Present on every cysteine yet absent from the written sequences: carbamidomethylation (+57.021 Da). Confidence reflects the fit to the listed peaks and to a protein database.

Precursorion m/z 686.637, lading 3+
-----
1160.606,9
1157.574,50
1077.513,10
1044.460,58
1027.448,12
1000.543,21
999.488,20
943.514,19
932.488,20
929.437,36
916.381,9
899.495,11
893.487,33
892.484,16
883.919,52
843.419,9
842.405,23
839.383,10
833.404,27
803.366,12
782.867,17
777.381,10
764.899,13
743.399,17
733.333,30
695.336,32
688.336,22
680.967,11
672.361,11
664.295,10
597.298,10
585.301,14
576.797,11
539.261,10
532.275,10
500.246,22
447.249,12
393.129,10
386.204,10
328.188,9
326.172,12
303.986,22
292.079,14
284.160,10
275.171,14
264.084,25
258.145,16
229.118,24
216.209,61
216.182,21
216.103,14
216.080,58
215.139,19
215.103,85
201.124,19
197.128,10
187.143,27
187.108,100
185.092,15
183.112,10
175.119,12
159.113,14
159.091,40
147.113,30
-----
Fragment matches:
y(1) 147.11
imm(W) 159.09
y(2)-H2O 258.15
a(2) 264.08
b(2) 292.08
b(3) 393.13
y(9)²⁺ 539.26
y(5) 664.30
p-NH3³⁺ 680.97
y(12)²⁺ 733.33
y(6) 777.38
y(13)²⁺ 782.87
y(14)²⁺ 833.40
y(15)²⁺ 883.92
y(9) 1077.51
Hits:
* CMTTVSWDGDKLECVQ[Deamidated]K 60%
Observed mass: 2056.889 Da

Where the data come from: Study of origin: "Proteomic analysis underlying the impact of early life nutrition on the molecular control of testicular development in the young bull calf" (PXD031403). Organism of origin: Bos taurus. Sample details: material: testes parenchyma. For digestion, trypsin was used. Fragmentation by HCD; spectra measured on Q Exactive.